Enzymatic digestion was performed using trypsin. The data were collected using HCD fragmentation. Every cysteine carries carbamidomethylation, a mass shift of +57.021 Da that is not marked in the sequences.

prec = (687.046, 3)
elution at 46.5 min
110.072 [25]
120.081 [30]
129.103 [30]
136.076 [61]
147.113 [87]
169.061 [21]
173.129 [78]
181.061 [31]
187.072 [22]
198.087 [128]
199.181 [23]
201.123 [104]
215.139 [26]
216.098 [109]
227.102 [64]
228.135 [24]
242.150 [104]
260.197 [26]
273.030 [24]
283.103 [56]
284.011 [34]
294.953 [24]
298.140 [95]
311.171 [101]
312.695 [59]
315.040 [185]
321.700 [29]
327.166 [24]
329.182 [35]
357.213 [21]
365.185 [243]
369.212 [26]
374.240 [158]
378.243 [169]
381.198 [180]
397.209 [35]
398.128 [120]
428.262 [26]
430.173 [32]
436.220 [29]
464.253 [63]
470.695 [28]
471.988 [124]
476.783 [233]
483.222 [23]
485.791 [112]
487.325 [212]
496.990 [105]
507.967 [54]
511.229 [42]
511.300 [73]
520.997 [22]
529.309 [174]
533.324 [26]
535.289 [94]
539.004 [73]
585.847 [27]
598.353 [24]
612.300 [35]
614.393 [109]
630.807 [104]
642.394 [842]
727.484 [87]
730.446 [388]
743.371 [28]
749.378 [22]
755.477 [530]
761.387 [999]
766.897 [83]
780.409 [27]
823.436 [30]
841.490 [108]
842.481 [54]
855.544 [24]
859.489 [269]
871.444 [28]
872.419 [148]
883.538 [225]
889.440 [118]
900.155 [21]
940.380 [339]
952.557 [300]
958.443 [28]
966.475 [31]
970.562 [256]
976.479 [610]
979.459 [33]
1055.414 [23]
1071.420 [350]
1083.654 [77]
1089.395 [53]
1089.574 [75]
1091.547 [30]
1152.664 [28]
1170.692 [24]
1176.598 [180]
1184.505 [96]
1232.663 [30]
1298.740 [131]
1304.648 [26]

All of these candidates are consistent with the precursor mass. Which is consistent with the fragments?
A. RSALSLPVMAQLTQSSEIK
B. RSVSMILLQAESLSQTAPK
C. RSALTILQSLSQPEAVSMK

Option C. The number of matched b and y ions is 3 for A, 1 for B and 24 for C.

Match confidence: secure, 99%
Fragment ions: y1-H2O = 129.103, y1 = 147.113, SL-CO internal = 173.129, QS-H2O internal = 198.087, SL internal = 201.123, LT internal = 215.139, QS internal = 216.098, PE internal = 227.102, LQ internal = 242.150, PEA internal = 298.140, LQS-H2O internal = 311.171, b6-H2O++ = 312.695, b6++ = 321.700, LQS internal = 329.182, y3 = 365.185, b7++ = 378.243, y7++ = 381.198, PEAV internal = 397.209, b4 = 428.262, y8-H2O++ = 436.220, y4 = 464.253, b9-H2O++ = 476.783, b9++ = 485.791, b5-H2O = 511.300, b5 = 529.309, b10-H2O++ = 533.324, y5 = 535.289, b11++ = 585.847, b6 = 642.394, a7 = 727.484, y7-H2O = 743.371, b7 = 755.477, y7 = 761.387, a8 = 855.544, y8-H2O = 871.444, y8-NH3 = 872.419, b8 = 883.538, y8 = 889.440, b9-H2O = 952.557, b9 = 970.562, y9 = 976.479, b10 = 1083.654, y10 = 1089.574, b11-H2O = 1152.664, b11 = 1170.692, y11 = 1176.598, b12 = 1298.740, y12 = 1304.648